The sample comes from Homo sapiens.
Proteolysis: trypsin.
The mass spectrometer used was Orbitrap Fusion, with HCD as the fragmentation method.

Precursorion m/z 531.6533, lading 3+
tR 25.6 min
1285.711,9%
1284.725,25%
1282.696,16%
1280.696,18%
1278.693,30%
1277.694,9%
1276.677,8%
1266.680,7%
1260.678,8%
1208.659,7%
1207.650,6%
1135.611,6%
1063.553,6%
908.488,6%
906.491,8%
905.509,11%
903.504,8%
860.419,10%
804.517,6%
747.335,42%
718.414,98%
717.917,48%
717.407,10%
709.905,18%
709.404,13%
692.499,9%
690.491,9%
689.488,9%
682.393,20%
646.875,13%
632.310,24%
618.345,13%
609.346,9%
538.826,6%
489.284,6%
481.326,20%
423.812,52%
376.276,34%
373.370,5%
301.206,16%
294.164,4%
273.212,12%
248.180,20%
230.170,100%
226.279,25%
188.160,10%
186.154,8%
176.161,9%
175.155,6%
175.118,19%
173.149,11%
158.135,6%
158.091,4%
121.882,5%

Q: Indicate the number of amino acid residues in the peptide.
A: 8 residues.

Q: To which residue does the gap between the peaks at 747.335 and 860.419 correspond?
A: gap=113.084; residue=leucine or isoleucine (L/I); residue mass=113.084

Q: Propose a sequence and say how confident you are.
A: [TMT6plex]-ASEDDIK[TMT6plex]K[TMT6plex] (confidence 98%)

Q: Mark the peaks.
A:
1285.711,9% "unknown"
1284.725,25% "unknown"
1282.696,16% "unknown"
1280.696,18% "unknown"
1278.693,30% "unknown"
1277.694,9% "unknown"
1276.677,8% "unknown"
1266.680,7% "unknown"
1260.678,8% "unknown"
1208.659,7% "unknown"
1207.650,6% "unknown"
1135.611,6% "unknown"
1063.553,6% "unknown"
908.488,6% "unknown"
906.491,8% "unknown"
905.509,11% "unknown"
903.504,8% "unknown"
860.419,10% "b6"
804.517,6% "unknown"
747.335,42% "b5"
718.414,98% "unknown"
717.917,48% "unknown"
717.407,10% "unknown"
709.905,18% "unknown"
709.404,13% "unknown"
692.499,9% "unknown"
690.491,9% "unknown"
689.488,9% "unknown"
682.393,20% "unknown"
646.875,13% "y7^2"
632.310,24% "b4"
618.345,13% "unknown"
609.346,9% "b7^2"
538.826,6% "unknown"
489.284,6% "a3"
481.326,20% "y4^2"
423.812,52% "y3^2"
376.276,34% "y1"
373.370,5% "unknown"
301.206,16% "b1"
294.164,4% "unknown"
273.212,12% "a1"
248.180,20% "unknown"
230.170,100% "intact tag"
226.279,25% "unknown"
188.160,10% "unknown"
186.154,8% "unknown"
176.161,9% "unknown"
175.155,6% "unknown"
175.118,19% "unknown"
173.149,11% "unknown"
158.135,6% "unknown"
158.091,4% "unknown"
121.882,5% "unknown"

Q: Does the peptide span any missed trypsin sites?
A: 1 found, after K7.

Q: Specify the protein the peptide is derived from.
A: Cyclic AMP-dependent transcription factor ATF-2 (ATF2, P15336), residues 99 to 106.